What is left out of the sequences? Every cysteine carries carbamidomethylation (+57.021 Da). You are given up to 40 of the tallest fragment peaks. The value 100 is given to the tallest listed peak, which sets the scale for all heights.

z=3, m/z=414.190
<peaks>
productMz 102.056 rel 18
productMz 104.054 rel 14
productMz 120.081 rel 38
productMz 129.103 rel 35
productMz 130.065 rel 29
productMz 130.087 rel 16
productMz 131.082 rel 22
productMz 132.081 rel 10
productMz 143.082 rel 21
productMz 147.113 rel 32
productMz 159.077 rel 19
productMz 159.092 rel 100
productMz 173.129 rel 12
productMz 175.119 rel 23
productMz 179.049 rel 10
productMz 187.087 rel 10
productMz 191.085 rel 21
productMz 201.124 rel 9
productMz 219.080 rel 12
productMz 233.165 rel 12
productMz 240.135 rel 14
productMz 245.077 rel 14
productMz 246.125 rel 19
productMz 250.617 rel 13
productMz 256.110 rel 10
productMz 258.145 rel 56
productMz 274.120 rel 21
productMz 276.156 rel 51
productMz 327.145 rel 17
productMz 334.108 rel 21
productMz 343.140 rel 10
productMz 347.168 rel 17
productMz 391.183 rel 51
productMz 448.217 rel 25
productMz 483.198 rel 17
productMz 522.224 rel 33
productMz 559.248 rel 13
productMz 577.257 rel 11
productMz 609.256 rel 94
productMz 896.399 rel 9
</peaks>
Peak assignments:
y1 147.11
y2 276.16
y3 391.18
y4 522.22
y5 609.26
y8 896.40
b2 159.08
y1-H2O 129.10
y1-NH3 130.09
y2-H2O 258.15
b3-H2O 327.15
a2 131.08
internal SL-CO 173.13
internal SM-CO 191.09
internal SL 201.12
internal SM 219.08
internal DE 245.08
internal SW-CO 246.13
internal SW-H2O 256.11
internal SW 274.12
internal SMD 334.11
imm. E 102.06
imm. M 104.05
imm. W 159.09
Matches:
  ASWSSLSMDEK [99%]
Modifications: none
Chemical formula: C52H81N13O20S
Intensity explained: 72%
Source protein: Cytochrome c oxidase subunit 4 isoform 1, mitochondrial (COX4I1, P13073)
Residues: 68-78
Species: Homo sapiens
Residues the ladder does not order: A1-S2, S4-L6

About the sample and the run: Sample source (organism): Homo sapiens. Sample details: material: colorectal tissue, microdissected cells (FFPE); clinical group: adenoma. Cleavage enzyme: trypsin. Peptide fragmentation: HCD.